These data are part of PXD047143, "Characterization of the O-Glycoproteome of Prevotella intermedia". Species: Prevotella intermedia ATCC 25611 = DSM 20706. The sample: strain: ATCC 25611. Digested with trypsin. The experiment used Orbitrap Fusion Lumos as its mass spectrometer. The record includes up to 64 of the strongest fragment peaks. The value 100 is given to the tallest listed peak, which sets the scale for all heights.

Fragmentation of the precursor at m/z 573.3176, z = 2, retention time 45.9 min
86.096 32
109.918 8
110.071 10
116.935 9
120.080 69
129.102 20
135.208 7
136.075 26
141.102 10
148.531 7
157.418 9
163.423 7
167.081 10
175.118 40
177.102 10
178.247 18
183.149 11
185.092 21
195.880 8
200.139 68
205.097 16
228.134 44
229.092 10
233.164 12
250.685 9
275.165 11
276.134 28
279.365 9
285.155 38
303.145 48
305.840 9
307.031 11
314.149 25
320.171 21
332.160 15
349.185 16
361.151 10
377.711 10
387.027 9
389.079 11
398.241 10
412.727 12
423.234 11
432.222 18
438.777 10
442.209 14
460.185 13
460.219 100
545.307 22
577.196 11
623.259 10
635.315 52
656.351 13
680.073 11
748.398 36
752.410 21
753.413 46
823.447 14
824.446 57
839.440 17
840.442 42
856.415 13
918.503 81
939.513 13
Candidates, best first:
1. NLGIIPDTFR: 0.99
PTMs: none
Elemental formula: C52H84N14O15
Monoisotopic mass: 1144.6241 Da
Mass error: -3.0 ppm
Intensity explained: 38%
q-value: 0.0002
Source protein: UDP-N-acetylglucosamine 1-carboxyvinyltransferase (murA, A0A2G9IGI1)
Identified fragments:
86.096,imm L/I
120.080,imm F
175.118,y1
200.139,a2
228.134,b2
285.155,b3
398.241,b4
423.234,y3
635.315,y5
748.398,y6
824.446,b8
918.503,y8